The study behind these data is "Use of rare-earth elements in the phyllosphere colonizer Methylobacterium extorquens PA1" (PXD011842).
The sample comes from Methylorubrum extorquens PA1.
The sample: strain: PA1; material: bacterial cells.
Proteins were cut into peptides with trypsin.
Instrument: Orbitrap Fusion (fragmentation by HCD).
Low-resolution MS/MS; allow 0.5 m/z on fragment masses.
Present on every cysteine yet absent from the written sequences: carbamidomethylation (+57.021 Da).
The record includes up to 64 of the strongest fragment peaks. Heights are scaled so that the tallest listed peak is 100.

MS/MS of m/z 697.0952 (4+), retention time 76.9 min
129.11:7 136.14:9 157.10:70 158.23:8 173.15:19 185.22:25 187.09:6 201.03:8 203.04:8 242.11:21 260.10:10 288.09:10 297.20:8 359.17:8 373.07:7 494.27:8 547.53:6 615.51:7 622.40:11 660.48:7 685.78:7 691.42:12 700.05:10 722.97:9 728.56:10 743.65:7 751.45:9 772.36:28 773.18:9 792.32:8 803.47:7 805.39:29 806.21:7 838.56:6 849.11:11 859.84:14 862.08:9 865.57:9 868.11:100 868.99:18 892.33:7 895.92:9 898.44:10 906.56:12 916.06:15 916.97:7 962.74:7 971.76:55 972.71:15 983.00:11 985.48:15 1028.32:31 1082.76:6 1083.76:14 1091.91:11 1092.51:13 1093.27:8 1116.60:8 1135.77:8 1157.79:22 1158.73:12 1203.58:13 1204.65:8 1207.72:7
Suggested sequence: ALGMVMQLPERDKLSMSFEQMTSR (very strong, 99%)
Elemental formula: C117H197N33O37S4 | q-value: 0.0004 | Taxon: Methylorubrum extorquens | Observed mass: 2784.352 Da | Order not shown by the fragments: A1-L2, P9-D12, K13-L14, M21-R24
Marked peaks:
157.10: a2 or y1-H2O
185.22: b2
242.11: b3
494.27: y4
622.40: y5
685.78: y17+++
722.97: y12++
728.56: y18+++
751.45: y6
805.39: y20+++
849.11: y21+++
868.11: y22+++
898.44: y7
962.74: y16-H2O++
971.76: y16++
985.48: y8
1028.32: y17++
1082.76: b19++
1092.51: y18++
1116.60: y9
1157.79: y19++
1203.58: y10
1204.65: y10 13C